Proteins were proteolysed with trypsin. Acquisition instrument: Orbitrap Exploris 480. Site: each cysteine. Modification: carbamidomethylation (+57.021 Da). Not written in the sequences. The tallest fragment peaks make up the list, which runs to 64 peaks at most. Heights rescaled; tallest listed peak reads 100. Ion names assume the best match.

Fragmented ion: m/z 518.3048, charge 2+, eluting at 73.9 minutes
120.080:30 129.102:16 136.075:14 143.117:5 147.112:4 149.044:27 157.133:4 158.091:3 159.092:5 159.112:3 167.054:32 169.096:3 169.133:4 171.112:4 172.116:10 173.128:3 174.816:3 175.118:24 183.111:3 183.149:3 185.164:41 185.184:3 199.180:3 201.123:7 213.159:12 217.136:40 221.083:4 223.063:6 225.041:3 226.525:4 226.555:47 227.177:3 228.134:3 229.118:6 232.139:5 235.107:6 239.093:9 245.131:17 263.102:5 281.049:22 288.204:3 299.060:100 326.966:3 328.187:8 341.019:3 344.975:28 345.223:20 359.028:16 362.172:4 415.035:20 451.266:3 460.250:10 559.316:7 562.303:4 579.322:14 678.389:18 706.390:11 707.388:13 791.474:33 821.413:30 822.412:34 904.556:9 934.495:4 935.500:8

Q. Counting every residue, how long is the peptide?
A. 9 residues long.

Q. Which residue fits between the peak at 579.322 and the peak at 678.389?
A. The spacing of 99.067 matches valine (V), whose residue mass is 99.068.

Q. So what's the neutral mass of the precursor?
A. 1034.595 Da, obtained as 2 × (m/z − 1.00728).

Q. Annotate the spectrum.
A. y1 175.12, y2 288.20, y3 451.27, y5 579.32, y6 678.39, y7 791.47, y8 904.56, b2 245.13, y1-NH3 158.09, a2 217.14, int VAG 228.13, immonium Y 136.08

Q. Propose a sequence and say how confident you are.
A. MLIVAGYLR [99%]

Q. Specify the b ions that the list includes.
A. b2.

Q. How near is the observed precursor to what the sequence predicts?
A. The calculated m/z equals 518.3046; accordingly, the error equals +0.4 ppm.

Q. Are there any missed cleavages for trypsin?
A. Zero.